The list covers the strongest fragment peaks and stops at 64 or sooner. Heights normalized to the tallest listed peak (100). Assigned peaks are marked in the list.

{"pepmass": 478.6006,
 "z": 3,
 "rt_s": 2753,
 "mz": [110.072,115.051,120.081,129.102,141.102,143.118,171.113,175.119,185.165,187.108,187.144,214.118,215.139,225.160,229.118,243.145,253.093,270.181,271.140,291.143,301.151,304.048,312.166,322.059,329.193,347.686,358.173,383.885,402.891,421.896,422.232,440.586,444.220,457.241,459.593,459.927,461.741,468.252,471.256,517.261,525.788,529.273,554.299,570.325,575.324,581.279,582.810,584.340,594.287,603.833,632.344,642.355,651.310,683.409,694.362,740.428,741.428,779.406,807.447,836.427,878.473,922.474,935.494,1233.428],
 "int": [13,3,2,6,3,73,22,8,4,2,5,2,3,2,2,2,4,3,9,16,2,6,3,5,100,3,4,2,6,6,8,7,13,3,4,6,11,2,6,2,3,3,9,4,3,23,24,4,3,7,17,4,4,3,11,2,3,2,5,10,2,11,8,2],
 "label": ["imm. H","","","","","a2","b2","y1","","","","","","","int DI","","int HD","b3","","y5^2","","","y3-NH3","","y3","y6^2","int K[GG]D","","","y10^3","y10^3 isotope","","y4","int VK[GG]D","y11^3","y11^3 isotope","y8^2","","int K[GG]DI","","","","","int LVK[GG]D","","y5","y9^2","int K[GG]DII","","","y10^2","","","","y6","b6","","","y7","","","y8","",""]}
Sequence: GLVK[GG]DIIHDPGR
Estimated confidence: tentative, 50%
Runners-up: GIVK[GG]DIIHDPGR (tentative, 50%)
Leucine and isoleucine cannot be told apart here.
Precursor neutral mass: 1432.780 Da

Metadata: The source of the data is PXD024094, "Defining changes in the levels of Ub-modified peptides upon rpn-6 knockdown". Organism(s): Caenorhabditis elegans. Conditions of this sample: material: whole worms; genotype: wild type; time: day 5 of adulthood; extract: diGly (K-ε-GG) peptide enrichment; treatment: rpn-6 RNAi. The protease here was trypsin. Run on Q Exactive HF, fragmented with HCD.